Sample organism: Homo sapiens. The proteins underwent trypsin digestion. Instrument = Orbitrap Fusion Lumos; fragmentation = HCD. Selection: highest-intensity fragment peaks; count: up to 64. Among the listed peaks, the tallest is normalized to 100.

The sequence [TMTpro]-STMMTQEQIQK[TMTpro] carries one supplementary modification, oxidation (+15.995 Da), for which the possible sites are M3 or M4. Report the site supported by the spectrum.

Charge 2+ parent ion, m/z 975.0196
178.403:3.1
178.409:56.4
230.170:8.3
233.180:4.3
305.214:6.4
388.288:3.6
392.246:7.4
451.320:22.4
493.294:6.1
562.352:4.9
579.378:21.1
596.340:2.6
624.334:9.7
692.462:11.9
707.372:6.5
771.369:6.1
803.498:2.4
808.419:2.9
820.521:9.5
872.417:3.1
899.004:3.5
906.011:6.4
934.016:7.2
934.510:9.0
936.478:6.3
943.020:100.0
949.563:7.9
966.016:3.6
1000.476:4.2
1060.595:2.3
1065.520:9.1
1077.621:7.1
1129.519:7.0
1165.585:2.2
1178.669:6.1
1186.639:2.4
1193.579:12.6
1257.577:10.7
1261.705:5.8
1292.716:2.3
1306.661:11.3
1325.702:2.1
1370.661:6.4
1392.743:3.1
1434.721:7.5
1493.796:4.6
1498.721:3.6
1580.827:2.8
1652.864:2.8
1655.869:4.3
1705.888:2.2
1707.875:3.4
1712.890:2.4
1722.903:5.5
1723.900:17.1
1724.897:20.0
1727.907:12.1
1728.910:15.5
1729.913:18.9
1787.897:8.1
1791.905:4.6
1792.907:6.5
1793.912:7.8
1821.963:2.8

b_3+ at 624.334 and y_8+ at 1325.702: consistent with M4, not with M3. So it is M4: [TMTpro]-STMM[Oxidation]TQEQIQK[TMTpro].

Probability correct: 0.99
Interpreted peaks:
mz,ion
451.320,y_1+
579.378,y_2+
692.462,y_3+
820.521,y_4+
949.563,y_5+
1077.621,y_6+
1178.669,y_7+
1325.702,y_8+
392.246,b_1+
493.294,b_2+
624.334,b_3+
771.369,b_4+
872.417,b_5+
1000.476,b_6+
1129.519,b_7+
1257.577,b_8+
1370.661,b_9+
1498.721,b_10+
562.352,y_2-NH3+
803.498,y_4-NH3+
1060.595,y_6-NH3+
1261.705,y_8-CH4SO+
1392.743,y_9-CH4SO+
1493.796,y_10-CH4SO+
707.372,b_4-CH4SO+
808.419,b_5-CH4SO+
936.478,b_6-CH4SO+
1065.520,b_7-CH4SO+
1193.579,b_8-CH4SO+
1306.661,b_9-CH4SO+
1434.721,b_10-CH4SO+
596.340,a_3+
943.020,prec-CH4SO++
966.016,prec-H2O++
305.214,whole tag